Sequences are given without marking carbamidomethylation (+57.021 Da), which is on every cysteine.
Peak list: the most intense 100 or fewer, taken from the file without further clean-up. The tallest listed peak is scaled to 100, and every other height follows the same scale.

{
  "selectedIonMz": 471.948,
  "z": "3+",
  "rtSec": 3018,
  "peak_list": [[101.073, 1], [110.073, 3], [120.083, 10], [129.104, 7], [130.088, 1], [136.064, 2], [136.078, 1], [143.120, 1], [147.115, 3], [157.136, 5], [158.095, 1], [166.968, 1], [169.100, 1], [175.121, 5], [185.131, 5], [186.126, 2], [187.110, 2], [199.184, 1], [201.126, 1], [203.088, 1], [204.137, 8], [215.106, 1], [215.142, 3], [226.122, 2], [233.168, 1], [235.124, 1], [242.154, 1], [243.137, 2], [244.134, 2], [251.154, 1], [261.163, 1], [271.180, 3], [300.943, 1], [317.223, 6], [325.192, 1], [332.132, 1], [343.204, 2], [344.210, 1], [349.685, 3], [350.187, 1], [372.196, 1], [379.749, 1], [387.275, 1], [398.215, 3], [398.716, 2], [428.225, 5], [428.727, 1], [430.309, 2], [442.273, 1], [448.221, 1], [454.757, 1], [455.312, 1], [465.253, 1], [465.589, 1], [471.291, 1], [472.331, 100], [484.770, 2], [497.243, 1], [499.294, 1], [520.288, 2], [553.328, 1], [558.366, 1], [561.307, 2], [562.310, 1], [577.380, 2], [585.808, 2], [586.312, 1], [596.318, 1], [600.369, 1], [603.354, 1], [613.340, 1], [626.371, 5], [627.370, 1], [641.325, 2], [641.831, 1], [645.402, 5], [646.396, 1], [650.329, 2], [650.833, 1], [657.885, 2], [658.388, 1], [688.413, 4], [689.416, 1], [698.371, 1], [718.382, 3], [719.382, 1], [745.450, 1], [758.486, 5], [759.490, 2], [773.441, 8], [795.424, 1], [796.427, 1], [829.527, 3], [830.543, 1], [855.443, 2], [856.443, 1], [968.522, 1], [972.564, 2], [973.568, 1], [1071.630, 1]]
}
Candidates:
1. VDKVGNLQ[-17.0265]FIIGK	0.85
Modifications: ammonia loss on Q8
Formula: C66H108N16O18
Backbone bonds with an ion: 12 of 12
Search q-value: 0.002
Order taken from the database: none
Fragment annotation: 120.08 -> immonium F, 204.14 -> y2, 129.10 -> y1-H2O, 317.22 -> y3, 688.41 -> y6, 147.12 -> y1, 577.38 -> y5, 657.89 -> y12 2+, 430.31 -> y4, 186.13 -> y2-H2O, 972.56 -> y9, 343.20 -> b3, 187.11 -> a2, 442.27 -> b4, 130.09 -> y1-NH3, 689.42 -> y6 isotope, 499.29 -> b5, 658.39 -> y12 2+ isotope, 215.11 -> b2, 1071.63 -> y10, 325.19 -> b3-H2O, 600.37 -> y11 2+, 372.20 -> int. LQ[-17.0265]F, 613.34 -> b6, 596.32 -> b6-NH3, 344.21 -> b3 isotope, 973.57 -> y9 isotope

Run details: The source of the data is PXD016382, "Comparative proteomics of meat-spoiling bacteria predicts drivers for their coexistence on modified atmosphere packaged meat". Sample details: material: bacterial cells; medium: meat simulation medium; time: exponential growth phase. Digestion of the proteins employed trypsin. Data were collected with HCD fragmentation on Q Exactive HF-X.